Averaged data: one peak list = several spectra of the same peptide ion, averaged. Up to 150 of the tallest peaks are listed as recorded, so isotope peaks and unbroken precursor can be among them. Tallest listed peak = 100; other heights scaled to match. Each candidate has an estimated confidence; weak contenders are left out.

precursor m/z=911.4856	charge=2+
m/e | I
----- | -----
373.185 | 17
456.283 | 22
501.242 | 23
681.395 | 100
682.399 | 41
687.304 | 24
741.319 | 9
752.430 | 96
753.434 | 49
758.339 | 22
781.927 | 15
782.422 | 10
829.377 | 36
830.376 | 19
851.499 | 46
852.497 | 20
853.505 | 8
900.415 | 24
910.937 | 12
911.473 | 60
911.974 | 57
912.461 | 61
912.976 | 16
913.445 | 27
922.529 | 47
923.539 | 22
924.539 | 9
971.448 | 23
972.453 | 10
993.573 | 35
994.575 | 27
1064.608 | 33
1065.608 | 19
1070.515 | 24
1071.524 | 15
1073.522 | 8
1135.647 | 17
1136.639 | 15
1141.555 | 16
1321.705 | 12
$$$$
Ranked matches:
1. MQLQGEAAAAVAPQPALR (0.99)
Modifications: none; Monoisotopic mass: 1820.9567 Da
Labelled peaks:
mz,ion
681.395,y6
752.430,y7
912.461,p^2+ iso2
911.473,p^2+
911.974,p^2+ iso1
753.434,y7 iso1
922.529,y9
851.499,y8
682.399,y6 iso1
829.377,b8
993.573,y10
1064.608,y11
994.575,y10 iso1
687.304,b6
900.415,b9
1070.515,b11
971.448,b10
501.242,b4
923.539,y9 iso1
758.339,b7
456.283,y4
852.497,y8 iso1
830.376,b8 iso1
1065.608,y11 iso1
1135.647,y12
373.185,b3
1141.555,b12
912.976,p^2+ iso3
781.927,y16^2+
1071.524,b11 iso1
1136.639,y12 iso1
1321.705,y14
782.422,y16^2+ iso1
972.453,b10 iso1
741.319,b7-NH3
924.539,y9 iso2
853.505,y8 iso2

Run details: The sample was obtained from Zea mays. Which fragmentation method? CID.